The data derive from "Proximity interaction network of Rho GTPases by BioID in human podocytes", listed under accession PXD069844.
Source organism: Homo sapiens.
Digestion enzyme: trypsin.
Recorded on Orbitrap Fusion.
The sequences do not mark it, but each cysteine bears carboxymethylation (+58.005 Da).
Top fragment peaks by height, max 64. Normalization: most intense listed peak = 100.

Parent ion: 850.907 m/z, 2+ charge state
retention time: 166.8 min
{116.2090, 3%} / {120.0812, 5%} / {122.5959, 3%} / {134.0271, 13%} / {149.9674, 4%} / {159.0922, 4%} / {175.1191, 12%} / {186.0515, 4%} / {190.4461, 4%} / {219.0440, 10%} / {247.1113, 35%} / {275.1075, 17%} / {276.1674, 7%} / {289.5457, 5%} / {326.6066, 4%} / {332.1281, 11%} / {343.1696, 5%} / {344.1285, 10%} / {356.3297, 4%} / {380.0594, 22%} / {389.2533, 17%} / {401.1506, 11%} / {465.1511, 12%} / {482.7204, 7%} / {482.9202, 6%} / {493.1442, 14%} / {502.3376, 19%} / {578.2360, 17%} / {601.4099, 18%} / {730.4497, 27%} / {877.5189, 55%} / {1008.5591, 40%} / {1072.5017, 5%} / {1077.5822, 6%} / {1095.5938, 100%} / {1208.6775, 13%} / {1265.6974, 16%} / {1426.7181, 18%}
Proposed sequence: LCCGLSMFEVILTR (prob. 0.99)
Neutral mass: 1699.799 Da
Order not shown by the fragments: L1-C2
Marked peaks:
{116.2090, 3%} <n/a> / {120.0812, 5%} <imm(F)> / {122.5959, 3%} <n/a> / {134.0271, 13%} <n/a> / {149.9674, 4%} <n/a> / {159.0922, 4%} <n/a> / {175.1191, 12%} <y1> / {186.0515, 4%} <n/a> / {190.4461, 4%} <n/a> / {219.0440, 10%} <internal CG> / {247.1113, 35%} <a2> / {275.1075, 17%} <b2> / {276.1674, 7%} <y2> / {289.5457, 5%} <n/a> / {326.6066, 4%} <n/a> / {332.1281, 11%} <internal CGL> / {343.1696, 5%} <n/a> / {344.1285, 10%} <n/a> / {356.3297, 4%} <n/a> / {380.0594, 22%} <internal CCG> / {389.2533, 17%} <y3> / {401.1506, 11%} <n/a> / {465.1511, 12%} <a4> / {482.7204, 7%} <n/a> / {482.9202, 6%} <n/a> / {493.1442, 14%} <b4> / {502.3376, 19%} <y4> / {578.2360, 17%} <n/a> / {601.4099, 18%} <y5> / {730.4497, 27%} <y6> / {877.5189, 55%} <y7> / {1008.5591, 40%} <y8> / {1072.5017, 5%} <n/a> / {1077.5822, 6%} <y9-H2O> / {1095.5938, 100%} <y9> / {1208.6775, 13%} <y10> / {1265.6974, 16%} <y11> / {1426.7181, 18%} <y12>